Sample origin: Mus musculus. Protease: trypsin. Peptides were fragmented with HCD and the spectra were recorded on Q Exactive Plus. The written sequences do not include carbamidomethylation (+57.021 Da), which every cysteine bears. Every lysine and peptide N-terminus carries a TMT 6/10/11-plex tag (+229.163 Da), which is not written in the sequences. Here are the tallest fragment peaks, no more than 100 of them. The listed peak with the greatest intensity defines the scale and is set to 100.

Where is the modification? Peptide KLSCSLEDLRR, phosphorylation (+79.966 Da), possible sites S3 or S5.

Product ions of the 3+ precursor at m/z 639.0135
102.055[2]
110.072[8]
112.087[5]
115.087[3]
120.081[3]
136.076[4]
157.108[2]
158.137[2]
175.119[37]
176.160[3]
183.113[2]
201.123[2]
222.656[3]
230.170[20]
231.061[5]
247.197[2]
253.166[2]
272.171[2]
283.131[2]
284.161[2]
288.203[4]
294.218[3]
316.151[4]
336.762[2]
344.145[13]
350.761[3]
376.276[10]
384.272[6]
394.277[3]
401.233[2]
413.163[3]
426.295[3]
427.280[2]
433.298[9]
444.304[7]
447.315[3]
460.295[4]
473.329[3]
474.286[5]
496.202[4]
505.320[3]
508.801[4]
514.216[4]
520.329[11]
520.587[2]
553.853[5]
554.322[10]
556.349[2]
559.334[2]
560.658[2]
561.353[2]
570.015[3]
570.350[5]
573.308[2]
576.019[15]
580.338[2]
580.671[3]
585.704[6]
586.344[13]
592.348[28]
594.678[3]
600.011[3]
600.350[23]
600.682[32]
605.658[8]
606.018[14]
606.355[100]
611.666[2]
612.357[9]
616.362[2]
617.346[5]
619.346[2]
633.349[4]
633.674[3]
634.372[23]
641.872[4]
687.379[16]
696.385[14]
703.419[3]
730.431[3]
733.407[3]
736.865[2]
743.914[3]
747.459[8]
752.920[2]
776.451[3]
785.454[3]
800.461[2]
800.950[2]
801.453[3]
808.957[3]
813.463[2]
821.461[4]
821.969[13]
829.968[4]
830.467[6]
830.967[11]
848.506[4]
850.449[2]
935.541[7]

The modification sits at S5, so the peptide is KLSCS(ph)LEDLRR. b_3++ at 394.277 and b_4++ at 474.286 can be explained by S5 but not by S3.

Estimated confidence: very high
Identified fragments:
prec-H3PO4+++ 606.355
y_1 175.119
intact tag 230.170
b_8-H3PO4++ 687.379
b_10-H3PO4++ 821.969
y_3 444.304
R-NH3 immonium 112.087
b_4++ 474.286
b_5-H3PO4++ 508.801
b_1++ 294.218
y_3-H2O 426.295
y_3++ 222.656
b_3++ 394.277
b_9-H3PO4++ 743.914
y_6 801.453
b_2++ 350.761
y_3-NH3 427.280
y_1-H2O 157.108
y_6++ 401.233
y_4 559.334
E immonium 102.055